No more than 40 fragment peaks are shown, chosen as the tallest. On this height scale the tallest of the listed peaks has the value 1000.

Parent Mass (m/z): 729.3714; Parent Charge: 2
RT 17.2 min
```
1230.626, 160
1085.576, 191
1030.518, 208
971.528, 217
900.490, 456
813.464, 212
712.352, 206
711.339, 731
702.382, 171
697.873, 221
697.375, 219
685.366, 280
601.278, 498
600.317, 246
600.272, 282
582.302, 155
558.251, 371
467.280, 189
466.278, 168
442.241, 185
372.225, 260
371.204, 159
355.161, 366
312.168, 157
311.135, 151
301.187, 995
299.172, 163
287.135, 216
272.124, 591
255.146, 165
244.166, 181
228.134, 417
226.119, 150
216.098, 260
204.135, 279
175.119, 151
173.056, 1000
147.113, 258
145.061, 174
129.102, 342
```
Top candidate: (+43.01)-EVTNASAAGNKAPGK
Estimated confidence: confident, 99%
PTMs: carbamylation on the N-terminus
Backbone bonds with an ion: 10 of 14
Observed mass: 1456.728 Da
Order taken from the database: A7-K11
Peak assignments:
```
1230.626, 160 "unassigned"
1085.576, 191 "y12+"
1030.518, 208 "unassigned"
971.528, 217 "y11+"
900.490, 456 "y10+"
813.464, 212 "y9+"
712.352, 206 "unassigned"
711.339, 731 "unassigned"
702.382, 171 "unassigned"
697.873, 221 "unassigned"
697.375, 219 "unassigned"
685.366, 280 "unassigned"
601.278, 498 "unassigned"
600.317, 246 "unassigned"
600.272, 282 "unassigned"
582.302, 155 "unassigned"
558.251, 371 "b5+"
467.280, 189 "unassigned"
466.278, 168 "unassigned"
442.241, 185 "unassigned"
372.225, 260 "y4+"
371.204, 159 "internal-AGNK"
355.161, 366 "b3-H2O+"
312.168, 157 "unassigned"
311.135, 151 "unassigned"
301.187, 995 "y3+"
299.172, 163 "unassigned"
287.135, 216 "internal-TNA"
272.124, 591 "b2+"
255.146, 165 "unassigned"
244.166, 181 "unassigned"
228.134, 417 "unassigned"
226.119, 150 "internal-APG"
216.098, 260 "internal-TN"
204.135, 279 "y2+"
175.119, 151 "unassigned"
173.056, 1000 "b1+"
147.113, 258 "y1+"
145.061, 174 "a1+"
129.102, 342 "y1-H2O+"
```

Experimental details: The sample comes from Homo sapiens. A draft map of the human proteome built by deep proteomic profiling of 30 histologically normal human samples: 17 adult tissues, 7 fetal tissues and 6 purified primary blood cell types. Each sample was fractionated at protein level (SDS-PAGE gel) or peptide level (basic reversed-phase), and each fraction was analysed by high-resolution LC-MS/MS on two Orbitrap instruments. Sample details: clinical group: histologically normal; time: fetal; material: ovary; extract: basic reversed-phase peptide fractionation; method: basic reversed-phase fractionation, LTQ Orbitrap Elite; fraction: 07. Proteins were subjected to digestion with trypsin. Fragmentation: HCD.